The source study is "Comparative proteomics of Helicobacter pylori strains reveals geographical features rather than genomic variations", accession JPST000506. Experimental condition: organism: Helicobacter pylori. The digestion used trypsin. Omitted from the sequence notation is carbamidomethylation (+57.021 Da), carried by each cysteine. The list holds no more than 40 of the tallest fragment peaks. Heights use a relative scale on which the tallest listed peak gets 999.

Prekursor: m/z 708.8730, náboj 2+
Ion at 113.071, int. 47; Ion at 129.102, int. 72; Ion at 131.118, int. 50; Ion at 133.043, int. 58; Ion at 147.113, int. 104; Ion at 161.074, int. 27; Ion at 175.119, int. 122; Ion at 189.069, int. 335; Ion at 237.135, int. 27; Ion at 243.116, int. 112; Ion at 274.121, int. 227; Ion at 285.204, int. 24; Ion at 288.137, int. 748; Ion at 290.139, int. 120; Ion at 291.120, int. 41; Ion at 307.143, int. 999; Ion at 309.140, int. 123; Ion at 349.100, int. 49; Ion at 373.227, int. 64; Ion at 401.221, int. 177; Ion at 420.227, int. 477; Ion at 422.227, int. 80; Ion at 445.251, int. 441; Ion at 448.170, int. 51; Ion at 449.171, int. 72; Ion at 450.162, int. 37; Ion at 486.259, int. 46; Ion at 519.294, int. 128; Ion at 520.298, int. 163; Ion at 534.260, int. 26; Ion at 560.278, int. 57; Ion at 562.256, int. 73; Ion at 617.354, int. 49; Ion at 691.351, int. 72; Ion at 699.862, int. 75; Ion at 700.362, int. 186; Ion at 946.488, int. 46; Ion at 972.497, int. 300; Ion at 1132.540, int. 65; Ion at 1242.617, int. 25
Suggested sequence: KRGEICIN(deam)GAAAR
Estimated confidence: 0.85
Lower-ranked matches: n/a
PTMs: deamidation on N8 | Formula: C57H101N21O19S | Calculated monoisotopic mass: 1415.7303 Da | Precursor error: +0.8 ppm | Intensity explained: 31% | Bond coverage: 4 of 12 | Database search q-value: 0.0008 | Protein's organism: Helicobacter pylori | Precursor neutral mass: 1415.731 Da | Order taken from the database: K1-R2, G3-I7, G9-A12
Peak identities: 133.043 [immonium C(cam)] | 175.119 [y1] | 285.204 [b2] | 420.227 [b7-H2O²⁺] | 445.251 [y5] | 560.278 [y6] | 699.862 [prec-H2O²⁺] | 700.362 [prec-NH3²⁺] | 972.497 [b8] | 1132.540 [y11] | 1242.617 [b12]